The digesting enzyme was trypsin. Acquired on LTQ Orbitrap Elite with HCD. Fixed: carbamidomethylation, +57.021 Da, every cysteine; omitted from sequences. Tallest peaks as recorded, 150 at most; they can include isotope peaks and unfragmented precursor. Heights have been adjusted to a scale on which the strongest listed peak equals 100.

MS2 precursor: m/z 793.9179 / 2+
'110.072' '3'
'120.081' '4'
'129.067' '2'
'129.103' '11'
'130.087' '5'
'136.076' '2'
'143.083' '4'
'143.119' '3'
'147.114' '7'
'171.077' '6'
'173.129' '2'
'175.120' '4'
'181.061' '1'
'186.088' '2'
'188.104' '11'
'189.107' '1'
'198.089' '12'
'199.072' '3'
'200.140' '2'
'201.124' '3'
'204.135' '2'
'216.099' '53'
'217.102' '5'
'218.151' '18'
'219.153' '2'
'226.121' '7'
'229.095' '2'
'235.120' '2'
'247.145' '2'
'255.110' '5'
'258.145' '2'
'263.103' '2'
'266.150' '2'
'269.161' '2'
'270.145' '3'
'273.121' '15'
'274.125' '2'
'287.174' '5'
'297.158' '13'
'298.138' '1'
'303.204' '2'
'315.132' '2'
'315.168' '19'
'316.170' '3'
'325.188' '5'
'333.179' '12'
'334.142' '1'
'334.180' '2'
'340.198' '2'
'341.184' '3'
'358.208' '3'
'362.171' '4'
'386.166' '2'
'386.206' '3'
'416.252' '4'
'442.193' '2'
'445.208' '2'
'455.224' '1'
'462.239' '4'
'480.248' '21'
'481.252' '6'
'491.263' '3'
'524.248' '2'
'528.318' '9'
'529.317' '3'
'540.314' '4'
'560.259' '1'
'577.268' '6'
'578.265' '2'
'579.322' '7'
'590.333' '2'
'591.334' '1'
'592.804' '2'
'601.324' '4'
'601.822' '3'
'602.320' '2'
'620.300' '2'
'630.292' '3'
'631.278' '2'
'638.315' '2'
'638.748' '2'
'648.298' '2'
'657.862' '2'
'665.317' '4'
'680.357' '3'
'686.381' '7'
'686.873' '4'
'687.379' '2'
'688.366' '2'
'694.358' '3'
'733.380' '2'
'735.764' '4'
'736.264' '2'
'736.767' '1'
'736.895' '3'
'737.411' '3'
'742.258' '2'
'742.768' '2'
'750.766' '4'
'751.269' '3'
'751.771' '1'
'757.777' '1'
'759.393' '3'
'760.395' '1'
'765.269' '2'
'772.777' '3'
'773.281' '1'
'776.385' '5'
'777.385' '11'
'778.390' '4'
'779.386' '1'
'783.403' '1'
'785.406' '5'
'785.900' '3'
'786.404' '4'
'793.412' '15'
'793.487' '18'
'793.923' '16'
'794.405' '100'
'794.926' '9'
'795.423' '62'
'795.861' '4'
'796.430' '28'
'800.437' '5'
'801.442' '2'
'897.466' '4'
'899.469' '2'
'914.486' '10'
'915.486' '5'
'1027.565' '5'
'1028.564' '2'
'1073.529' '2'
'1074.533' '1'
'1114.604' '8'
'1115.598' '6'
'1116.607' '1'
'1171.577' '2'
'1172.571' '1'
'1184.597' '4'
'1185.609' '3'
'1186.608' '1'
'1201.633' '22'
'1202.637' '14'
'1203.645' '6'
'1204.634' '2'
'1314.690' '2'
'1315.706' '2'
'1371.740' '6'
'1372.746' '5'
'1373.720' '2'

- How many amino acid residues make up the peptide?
  15 residues.

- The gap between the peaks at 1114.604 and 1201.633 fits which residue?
  Subtraction gives 87.029, which matches the residue mass of serine (S) (87.032).

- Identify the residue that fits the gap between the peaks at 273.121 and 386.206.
  The interval measures 113.085 and matches leucine or isoleucine (L/I), residue mass 113.084.

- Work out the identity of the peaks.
  147.114 → y1
218.151 → y2
416.252 → y4
800.437 → y7
914.486 → y8
1027.565 → y9
1114.604 → y10
1201.633 → y11
601.324 → y11^2
657.862 → y12^2
1371.740 → y13
686.381 → y13^2
736.895 → y14^2
216.099 → b2
273.121 → b3
386.206 → b4
1171.577 → b11
129.103 → y1-18
130.087 → y1-17
200.140 → y2-18
201.124 → y2-17
897.466 → y8-17
1184.597 → y11-17
592.804 → y11-17^2
198.089 → b2-18
199.072 → b2-17
255.110 → b3-18
455.224 → b5-18
188.104 → a2
358.208 → a4
785.406 → p-17^2
793.923 → p^2
229.095 → internal-NN
258.145 → internal-GIS
270.145 → internal-PTA
297.158 → internal-SLN-18
315.168 → internal-SLN
189.107 → a2 13C
217.102 → b2 13C
219.153 → y2 13C
274.125 → b3 13C
316.170 → internal-SLN 13C
601.822 → y11^2 13C
602.320 → y11^2 13C2
801.442 → y7 13C
915.486 → y8 13C
1028.564 → y9 13C
1115.598 → y10 13C
1116.607 → y10 13C2
1172.571 → b11 13C
1185.609 → y11-17 13C
1186.608 → y11-17 13C2
1202.637 → y11 13C
1203.645 → y11 13C2
1372.746 → y13 13C

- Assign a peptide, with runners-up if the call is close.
  NTGISSLNNNRPTAK [99%]

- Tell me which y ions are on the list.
  y1, y2, y4, y7, y8, y9, y10, y11, y12, y13 and y14.

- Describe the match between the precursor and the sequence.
  Against the calculated m/z of 793.9159, the error is +2.5 ppm.